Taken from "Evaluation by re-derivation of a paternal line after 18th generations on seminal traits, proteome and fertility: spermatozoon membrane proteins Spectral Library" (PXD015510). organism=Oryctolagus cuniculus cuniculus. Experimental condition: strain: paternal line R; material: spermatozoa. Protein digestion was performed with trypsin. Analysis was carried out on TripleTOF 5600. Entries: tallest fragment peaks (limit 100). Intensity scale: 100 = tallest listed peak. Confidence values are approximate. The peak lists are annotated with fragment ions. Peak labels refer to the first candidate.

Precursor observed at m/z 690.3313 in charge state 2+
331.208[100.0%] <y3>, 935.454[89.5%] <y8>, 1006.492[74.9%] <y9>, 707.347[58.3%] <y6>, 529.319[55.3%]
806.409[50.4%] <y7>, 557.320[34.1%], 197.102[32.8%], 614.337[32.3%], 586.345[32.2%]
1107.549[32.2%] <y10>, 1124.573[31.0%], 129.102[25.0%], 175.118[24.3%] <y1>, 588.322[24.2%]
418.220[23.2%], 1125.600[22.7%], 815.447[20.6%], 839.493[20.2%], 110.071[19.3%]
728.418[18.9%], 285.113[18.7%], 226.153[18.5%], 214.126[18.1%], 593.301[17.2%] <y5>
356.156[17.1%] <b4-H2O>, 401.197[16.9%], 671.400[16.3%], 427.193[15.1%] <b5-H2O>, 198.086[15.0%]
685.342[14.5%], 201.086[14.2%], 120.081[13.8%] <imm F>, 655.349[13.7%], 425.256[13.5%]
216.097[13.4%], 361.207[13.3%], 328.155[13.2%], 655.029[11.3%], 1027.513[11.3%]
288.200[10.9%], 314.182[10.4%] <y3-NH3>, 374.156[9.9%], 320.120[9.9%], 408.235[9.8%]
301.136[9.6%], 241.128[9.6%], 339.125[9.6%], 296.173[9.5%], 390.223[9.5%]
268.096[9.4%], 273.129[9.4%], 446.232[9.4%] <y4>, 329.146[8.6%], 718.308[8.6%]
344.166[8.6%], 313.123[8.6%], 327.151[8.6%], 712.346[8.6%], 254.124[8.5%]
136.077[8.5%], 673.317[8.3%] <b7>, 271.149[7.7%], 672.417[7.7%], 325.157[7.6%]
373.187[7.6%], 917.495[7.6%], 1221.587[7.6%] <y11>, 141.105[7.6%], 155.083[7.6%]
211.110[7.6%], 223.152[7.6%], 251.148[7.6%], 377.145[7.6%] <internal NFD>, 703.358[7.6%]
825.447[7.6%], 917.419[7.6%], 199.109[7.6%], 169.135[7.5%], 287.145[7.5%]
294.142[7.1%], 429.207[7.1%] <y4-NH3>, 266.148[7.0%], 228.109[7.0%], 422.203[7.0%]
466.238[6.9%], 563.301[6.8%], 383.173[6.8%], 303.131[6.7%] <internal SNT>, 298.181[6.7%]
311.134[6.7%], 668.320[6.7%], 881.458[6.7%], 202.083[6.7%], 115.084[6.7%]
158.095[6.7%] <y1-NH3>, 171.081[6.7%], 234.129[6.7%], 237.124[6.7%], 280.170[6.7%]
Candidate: ASNTAEVNFDGVR (99%)
Modified residues: none; Formula: C57H90N18O22; Cleavages seen: 10 of 12; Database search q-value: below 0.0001; Taxon: Oryctolagus cuniculus; Measured neutral mass: 1378.648 Da